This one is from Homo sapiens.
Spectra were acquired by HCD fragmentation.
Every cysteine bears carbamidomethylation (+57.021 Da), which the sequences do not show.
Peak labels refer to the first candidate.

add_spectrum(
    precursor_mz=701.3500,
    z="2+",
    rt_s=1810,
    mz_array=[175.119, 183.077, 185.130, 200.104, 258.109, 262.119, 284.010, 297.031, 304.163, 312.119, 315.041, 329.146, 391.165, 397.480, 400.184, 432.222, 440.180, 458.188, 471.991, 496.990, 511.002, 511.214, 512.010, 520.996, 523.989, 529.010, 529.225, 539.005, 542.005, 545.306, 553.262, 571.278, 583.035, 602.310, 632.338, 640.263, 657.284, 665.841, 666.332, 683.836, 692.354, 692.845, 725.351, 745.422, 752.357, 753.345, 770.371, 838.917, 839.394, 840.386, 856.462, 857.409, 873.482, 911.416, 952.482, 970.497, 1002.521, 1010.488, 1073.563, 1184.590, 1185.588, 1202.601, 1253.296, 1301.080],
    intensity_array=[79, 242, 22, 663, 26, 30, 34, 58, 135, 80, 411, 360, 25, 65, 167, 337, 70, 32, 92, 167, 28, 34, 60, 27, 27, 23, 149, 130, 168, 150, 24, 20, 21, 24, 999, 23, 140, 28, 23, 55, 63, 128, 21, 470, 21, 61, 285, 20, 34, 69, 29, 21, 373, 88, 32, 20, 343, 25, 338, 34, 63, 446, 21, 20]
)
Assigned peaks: {"y1": 175.119, "b2-NH3": 183.077, "b2": 200.104, "internal-QE": 258.109, "y2": 304.163, "b3-NH3": 312.119, "b3": 329.146, "b4": 400.184, "y3": 432.222, "internal-QEAE": 458.188, "b5-H2O": 511.214, "b5": 529.225, "y4": 545.306, "y5": 632.338, "b6-NH3": 640.263, "b6": 657.284, "y11++": 665.841, "precursor-H2O++": 692.354, "precursor-NH3++": 692.845, "y6": 745.422, "b7-H2O": 752.357, "b7-NH3": 753.345, "b7": 770.371, "b8-H2O": 839.394, "y7-NH3": 856.462, "b8": 857.409, "y7": 873.482, "b9-H2O": 952.482, "y8": 1002.521, "y9": 1073.563, "y10-H2O": 1184.590, "y10-NH3": 1185.588, "y10": 1202.601}
Interpretation: AQEAEQISIQER
Conf.: 0.90
PTMs: none
Molecular formula: C57H96N18O23
Matched intensity: 77%
Protein match: Zinc finger CW-type PWWP domain protein 1 (ZCWPW1, Q9H0M4)
Protein positions: 408-419
Neutral mass: 1400.685 Da